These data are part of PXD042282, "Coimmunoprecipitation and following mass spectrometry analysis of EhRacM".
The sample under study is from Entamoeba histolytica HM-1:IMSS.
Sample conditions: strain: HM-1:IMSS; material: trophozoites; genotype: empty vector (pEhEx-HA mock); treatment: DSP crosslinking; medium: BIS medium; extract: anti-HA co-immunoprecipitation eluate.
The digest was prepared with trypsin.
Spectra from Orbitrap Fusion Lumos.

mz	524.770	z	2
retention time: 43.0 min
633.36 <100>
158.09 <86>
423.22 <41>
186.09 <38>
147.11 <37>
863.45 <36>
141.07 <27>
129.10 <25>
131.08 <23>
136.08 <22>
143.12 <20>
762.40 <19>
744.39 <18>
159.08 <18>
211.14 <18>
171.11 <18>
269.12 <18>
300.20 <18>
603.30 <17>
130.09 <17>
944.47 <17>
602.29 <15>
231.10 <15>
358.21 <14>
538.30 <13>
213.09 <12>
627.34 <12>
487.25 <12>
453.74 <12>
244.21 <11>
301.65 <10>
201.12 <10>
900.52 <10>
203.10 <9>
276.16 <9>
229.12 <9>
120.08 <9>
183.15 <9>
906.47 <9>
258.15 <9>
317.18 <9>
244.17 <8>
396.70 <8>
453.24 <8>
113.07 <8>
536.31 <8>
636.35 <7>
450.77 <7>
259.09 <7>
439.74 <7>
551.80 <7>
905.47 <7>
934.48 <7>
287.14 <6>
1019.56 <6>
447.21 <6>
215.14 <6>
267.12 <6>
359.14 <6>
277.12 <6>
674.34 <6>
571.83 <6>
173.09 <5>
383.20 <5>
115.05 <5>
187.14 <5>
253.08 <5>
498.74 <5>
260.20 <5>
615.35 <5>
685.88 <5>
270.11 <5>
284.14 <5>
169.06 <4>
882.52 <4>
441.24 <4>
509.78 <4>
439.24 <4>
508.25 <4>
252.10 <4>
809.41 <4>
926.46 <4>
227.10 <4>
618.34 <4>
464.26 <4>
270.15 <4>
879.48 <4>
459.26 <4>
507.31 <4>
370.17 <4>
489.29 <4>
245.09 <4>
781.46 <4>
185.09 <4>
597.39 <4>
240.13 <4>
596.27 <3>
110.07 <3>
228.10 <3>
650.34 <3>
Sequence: NATEPIFEK [confident]
Matched intensity: 52%
From protein: Aminopeptidase (EHI_008380, C4M0L4)
Location: 673-681
Species: Entamoeba histolytica
Stretches of unproven order: N1-A2
Peaks accounted for: y1 +K (147.11) | y2 +E (276.16) | y3 +F (423.22) | y4 +I (536.31) | y5 +P (633.36) | y5++ (317.18) | y6 +E (762.40) | y7 +T (863.45) | b2 +NA (186.09) | b3 +T (287.14) | y1-H2O (129.10) | y1-NH3 (130.09) | y2-H2O (258.15) | y5-H2O (615.35) | y6-H2O (744.39) | b2-NH3 (169.06) | b3-H2O (269.12) | b3-NH3 (270.11) | a2 (158.09) | internal AT (173.09) | internal PI-CO (183.15) | internal TE-CO (203.10) | internal PI (211.14) | internal TE-H2O (213.09) | internal EP (227.10) | internal TE (231.10) | internal FE (277.12) | internal PIF (358.21) | internal EPIF (487.25) | F immonium (120.08)